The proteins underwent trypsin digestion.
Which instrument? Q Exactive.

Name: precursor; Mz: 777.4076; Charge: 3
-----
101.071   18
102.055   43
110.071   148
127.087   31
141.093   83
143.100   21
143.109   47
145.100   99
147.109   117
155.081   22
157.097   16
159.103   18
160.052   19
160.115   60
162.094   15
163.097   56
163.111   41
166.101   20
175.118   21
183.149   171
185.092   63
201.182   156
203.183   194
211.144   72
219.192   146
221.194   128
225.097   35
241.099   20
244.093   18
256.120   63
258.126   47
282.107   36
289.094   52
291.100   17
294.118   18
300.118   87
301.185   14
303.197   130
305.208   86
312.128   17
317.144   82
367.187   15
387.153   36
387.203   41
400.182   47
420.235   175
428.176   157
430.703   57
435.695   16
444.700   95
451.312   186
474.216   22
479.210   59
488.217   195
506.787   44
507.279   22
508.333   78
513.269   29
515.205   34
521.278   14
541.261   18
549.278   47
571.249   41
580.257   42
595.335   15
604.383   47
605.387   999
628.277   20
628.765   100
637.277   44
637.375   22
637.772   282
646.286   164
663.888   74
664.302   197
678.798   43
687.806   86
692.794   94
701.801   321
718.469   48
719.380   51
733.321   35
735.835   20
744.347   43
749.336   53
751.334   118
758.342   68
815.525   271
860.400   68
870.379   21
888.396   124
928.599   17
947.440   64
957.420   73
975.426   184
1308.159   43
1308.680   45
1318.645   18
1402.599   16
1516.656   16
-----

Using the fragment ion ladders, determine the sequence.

The precursor at m/z 777.4076, charge 3+, has a neutral mass of 2329.201 Da.

The y series goes from the C-terminus, and its starting value is water plus a proton (19.018):
y1 451.312: +432.294 = K(+304.21)
y2 508.333: +57.021 = G
y3 605.387: +97.054 = P
y4 718.469: +113.082 = L/I
y5 815.525: +97.056 = P
y6 928.599: +113.074 = L/I
Delta mass, final y ion to intact peptide (MH+): 1401.61 = unidentified residues

We read the b series from the N-terminus, starting from a proton (1.007):
b1 420.235: +419.228 = D with the terminal +304.21
b2 549.278: +129.043 = E
b3 664.302: +115.024 = D
b4 751.334: +87.032 = S
b5 888.396: +137.062 = H
b6 975.426: +87.030 = S
b ion 1402.599: +427.173 = unidentified residues

So far the sequence reads (+304.21)-DEDSHS(427.173 Da)LPLPGK(+304.21), with masses in place of the unread parts. Each L may be isoleucine.

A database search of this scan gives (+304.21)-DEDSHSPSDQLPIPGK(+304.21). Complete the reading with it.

427.173 Da is PSDQ, whose residues add up to 427.170.
Whole peptide: calculated 2329.201 Da, measured 2329.201.

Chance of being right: 0.99
Fragment assignments: 101.071 imm Q; 102.055 imm E; 110.071 imm H; 127.087 internal PG-CO; 155.081 internal PG; 157.097 internal SP-CO; 183.149 internal LP-CO; 185.092 internal SP; 211.144 internal LP; 225.097 internal SH; 282.107 internal PSD-H2O; 294.118 internal SHS-H2O; 300.118 internal PSD; 303.197 y_3++; 305.208 whole tag; 312.128 internal SHS; 420.235 b_1; 428.176 internal PSDQ; 435.695 b_5-H2O++; 444.700 b_5++; 451.312 y_1; 479.210 b_6-H2O++; 488.217 b_6++; 508.333 y_2; 521.278 a_2; 541.261 internal PSDQL; 549.278 b_2; 571.249 b_8-H2O++; 580.257 b_8++; 605.387 y_3; 628.765 b_9-H2O++; 637.772 b_9++; 646.286 b_3-H2O; 664.302 b_3; 692.794 b_10-H2O++; 701.801 b_10++; 718.469 y_4; 733.321 b_4-H2O; 749.336 b_11-H2O++; 751.334 b_4; 758.342 b_11++; 815.525 y_5; 860.400 a_5; 870.379 b_5-H2O; 888.396 b_5; 928.599 y_6; 957.420 b_6-H2O; 975.426 b_6; 1402.599 b_10